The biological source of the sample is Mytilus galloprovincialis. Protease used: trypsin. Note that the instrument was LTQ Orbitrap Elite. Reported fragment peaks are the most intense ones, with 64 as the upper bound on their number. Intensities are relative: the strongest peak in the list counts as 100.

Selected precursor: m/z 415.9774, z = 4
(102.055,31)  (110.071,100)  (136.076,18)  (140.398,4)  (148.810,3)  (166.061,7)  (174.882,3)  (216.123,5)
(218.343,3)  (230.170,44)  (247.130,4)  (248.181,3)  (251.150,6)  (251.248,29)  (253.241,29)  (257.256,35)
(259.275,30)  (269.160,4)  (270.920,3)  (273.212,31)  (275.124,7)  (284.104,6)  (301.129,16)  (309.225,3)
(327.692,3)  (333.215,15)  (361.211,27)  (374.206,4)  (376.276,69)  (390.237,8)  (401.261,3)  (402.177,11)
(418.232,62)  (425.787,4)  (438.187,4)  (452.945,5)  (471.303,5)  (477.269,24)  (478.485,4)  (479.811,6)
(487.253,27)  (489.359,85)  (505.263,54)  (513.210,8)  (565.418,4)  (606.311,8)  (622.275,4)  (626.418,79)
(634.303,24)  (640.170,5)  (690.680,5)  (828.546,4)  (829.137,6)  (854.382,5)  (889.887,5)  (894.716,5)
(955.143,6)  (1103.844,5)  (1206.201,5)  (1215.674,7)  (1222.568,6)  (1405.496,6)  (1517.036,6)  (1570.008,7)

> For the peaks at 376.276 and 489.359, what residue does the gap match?
A difference of 113.083 is observed; it matches leucine or isoleucine (L/I), residue mass 113.084.

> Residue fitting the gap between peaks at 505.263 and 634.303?
Here the gap is 129.040, a match for glutamate (E) with its residue mass of 129.043.

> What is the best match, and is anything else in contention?
(+229.16)-MGSETYHHLK(+229.16) (confidence 0.99)

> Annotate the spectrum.
102.06 [imm E], 110.07 [imm H], 136.08 [imm Y], 230.17 [whole tag], 247.13 [HH-CO internal], 251.15 [HL internal], 275.12 [HH internal], 301.13 [YH internal], 333.22 [a1], 361.21 [b1], 376.28 [y1], 390.24 [a2], 402.18 [TYH internal], 418.23 [b2], 438.19 [YHH internal], 477.27 [a3], 487.25 [b3-H2O], 489.36 [y2], 505.26 [b3], 606.31 [a4], 626.42 [y3], 634.30 [b4]

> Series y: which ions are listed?
y1, y2 and y3.

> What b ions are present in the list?
b1, b2, b3 and b4.